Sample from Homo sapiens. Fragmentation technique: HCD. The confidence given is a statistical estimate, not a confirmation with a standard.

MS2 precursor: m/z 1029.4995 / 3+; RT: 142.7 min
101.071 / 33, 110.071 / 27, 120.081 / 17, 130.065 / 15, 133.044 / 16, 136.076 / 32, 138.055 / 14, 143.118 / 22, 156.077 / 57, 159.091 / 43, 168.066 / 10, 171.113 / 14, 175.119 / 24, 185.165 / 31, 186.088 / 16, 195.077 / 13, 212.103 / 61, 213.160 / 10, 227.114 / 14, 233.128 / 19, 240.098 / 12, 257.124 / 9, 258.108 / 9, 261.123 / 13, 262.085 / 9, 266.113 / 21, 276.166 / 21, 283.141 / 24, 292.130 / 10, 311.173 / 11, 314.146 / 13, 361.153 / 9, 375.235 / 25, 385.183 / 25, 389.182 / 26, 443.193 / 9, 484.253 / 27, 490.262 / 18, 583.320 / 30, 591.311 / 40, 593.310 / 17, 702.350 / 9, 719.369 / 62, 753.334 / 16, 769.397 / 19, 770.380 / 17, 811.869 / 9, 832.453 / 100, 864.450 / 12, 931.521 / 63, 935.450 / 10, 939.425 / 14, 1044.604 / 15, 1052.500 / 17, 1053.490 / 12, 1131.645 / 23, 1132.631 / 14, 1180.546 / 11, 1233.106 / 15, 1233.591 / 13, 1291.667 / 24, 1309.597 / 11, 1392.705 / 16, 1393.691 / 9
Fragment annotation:
| m/z | ion |
|---|---|
| 175.119 | y1 |
| 276.166 | y2 |
| 375.235 | y3 |
| 490.262 | y4 |
| 591.311 | y5 |
| 719.369 | y6 |
| 832.453 | y7 |
| 931.521 | y8 |
| 1044.604 | y9 |
| 1131.645 | y10 |
| 1291.667 | y11 |
| 1392.705 | y12 |
| 212.103 | b2 |
| 283.141 | b3 |
| 593.310 | b7 |
| 753.334 | b8 |
| 1052.500 | b10 |
| 1180.546 | b11 |
| 195.077 | b2-NH3 |
| 266.113 | b3-NH3 |
| 185.165 | internal LV-CO |
| 186.088 | internal QG |
| 213.160 | internal LV |
| 240.098 | internal QE-H2O |
| 257.124 | internal QQ |
| 258.108 | internal QE |
| 262.085 | internal TC(cam) |
| 311.173 | internal PGGV |
| 314.146 | internal QQG |
| 361.153 | internal C(cam)SL |
| 101.071 | imm Q |
| 133.044 | imm C(cam) |
| 159.091 | imm W |
Leading candidate: NPAPGGVC(cam)WLQQGQEATC(cam)SLVLQTDVTR selected as M+1
Estimated confidence: 90%
Molecular formula: C130H209N39O44S2
Calculated monoisotopic mass: 3084.4757 Da
Share of listed intensity explained: 60%
From protein: Follistatin-related protein 3 (FSTL3, O95633)
Taxon: Homo sapiens
Precursor neutral mass: 3085.477 Da (M+1 peak)